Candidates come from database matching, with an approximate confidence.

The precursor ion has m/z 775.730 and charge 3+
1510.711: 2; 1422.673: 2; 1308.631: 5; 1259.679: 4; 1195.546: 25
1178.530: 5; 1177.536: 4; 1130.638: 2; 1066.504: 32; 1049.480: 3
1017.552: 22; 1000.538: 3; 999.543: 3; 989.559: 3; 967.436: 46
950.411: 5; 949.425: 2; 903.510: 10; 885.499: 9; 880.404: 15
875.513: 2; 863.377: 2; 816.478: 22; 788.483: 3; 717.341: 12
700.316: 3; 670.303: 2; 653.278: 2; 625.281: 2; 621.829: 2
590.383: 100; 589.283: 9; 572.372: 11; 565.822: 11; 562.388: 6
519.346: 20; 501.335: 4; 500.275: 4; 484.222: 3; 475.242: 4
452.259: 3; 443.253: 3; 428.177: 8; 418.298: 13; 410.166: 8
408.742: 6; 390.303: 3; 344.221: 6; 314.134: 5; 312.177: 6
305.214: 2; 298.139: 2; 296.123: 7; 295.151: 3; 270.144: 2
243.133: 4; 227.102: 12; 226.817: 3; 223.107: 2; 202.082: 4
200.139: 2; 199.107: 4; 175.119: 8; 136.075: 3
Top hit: [+304.2071]-LTAPESNLEVSYQNYHR [near certain]
Modified residues: a TMTpro tag on the N-terminus; Elemental formula: C96[13C]7H158N26[15N]2O33; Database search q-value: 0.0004; Neutral mass: 2324.168 Da; Order not shown by the fragments: P4-E5
Assignments: imm Y 136.075; y1 175.119; int PE-28 199.107; int SN 202.082; int PE 227.102; int LE 243.133; int TAP 270.144; int PES-18 296.123; int APE 298.139; tag ion 305.214; y2 312.177; int PES 314.134; a1 390.303; b1 418.298; int PESN 428.177; y3 475.242; y7^2+ 484.222; b2-18 501.335; b2 519.346; a3 562.388; b3-18 572.372; y4 589.283; b3 590.383; int PESNLE 670.303; y5-17 700.316; y5 717.341; a5 788.483; b5 816.478; y6-17 863.377; a6 875.513; y6 880.404; b6-18 885.499; b6 903.510; y7-18 949.425; y7-17 950.411; y7 967.436; a7 989.559; b7-18 999.543; b7-18 iso1 1000.538; b7 1017.552; y8-17 1049.480; y8 1066.504; b8 1130.638; y9-18 1177.536; y9-17 1178.530; y9 1195.546; b9 1259.679; y10 1308.631; y11 1422.673

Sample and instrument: Protease used: trypsin. The spectra were recorded on Orbitrap Fusion Lumos.